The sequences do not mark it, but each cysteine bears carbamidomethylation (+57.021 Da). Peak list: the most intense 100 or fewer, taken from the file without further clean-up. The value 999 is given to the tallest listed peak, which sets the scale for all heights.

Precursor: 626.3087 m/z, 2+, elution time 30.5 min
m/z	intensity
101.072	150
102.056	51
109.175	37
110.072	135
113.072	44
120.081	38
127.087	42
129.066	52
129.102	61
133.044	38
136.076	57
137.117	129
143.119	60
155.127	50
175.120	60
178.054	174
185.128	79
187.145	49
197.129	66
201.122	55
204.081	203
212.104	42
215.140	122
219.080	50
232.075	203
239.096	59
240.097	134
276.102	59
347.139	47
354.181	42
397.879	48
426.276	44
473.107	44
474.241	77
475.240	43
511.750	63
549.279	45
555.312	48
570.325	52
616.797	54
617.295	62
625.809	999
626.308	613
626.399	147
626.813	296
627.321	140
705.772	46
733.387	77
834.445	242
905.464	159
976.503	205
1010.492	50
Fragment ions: 185.13 y1 +R[Label:13C(6)15N(4)] | 570.33 y5 | 733.39 y6 +Y | 834.45 y7 +T | 905.46 y8 +A | 976.50 y9 +A | 129.07 b2 +GA | 276.10 b3 +M[Oxidation] | 347.14 b4 +A | 212.10 b3-CH4SO | 101.07 a2 | 617.30 parent-H2O++ | 626.31 parent++ | 136.08 imm(Y) | 626.81 parent++ isotope
First choice: GAM[Oxidation]AATYSALNR[Label:13C(6)15N(4)] (0.99)
Molecular formula: C45[13C]6H84N12[15N]4O18S; Precursor mass error: +6.0 ppm; Backbone bonds with an ion: 7 of 11; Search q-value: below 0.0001; Protein match: Ribosomal protein S6 kinase alpha-3 (RPS6KA3, P51812); Neutral mass: 1250.603 Da

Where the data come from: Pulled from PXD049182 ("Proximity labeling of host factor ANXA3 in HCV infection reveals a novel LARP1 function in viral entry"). SILAC-labeled Huh7.5 cells, biotin labeling, streptavidin pull-down of mixed light/heavy lysates, SDS-PAGE and in-gel trypsin digestion; nanoAcquity C18 60 min gradient, Q Exactive DDA top15 HCD. The protease here was trypsin. The fragmentation method was HCD, and the measurements were made on Q Exactive.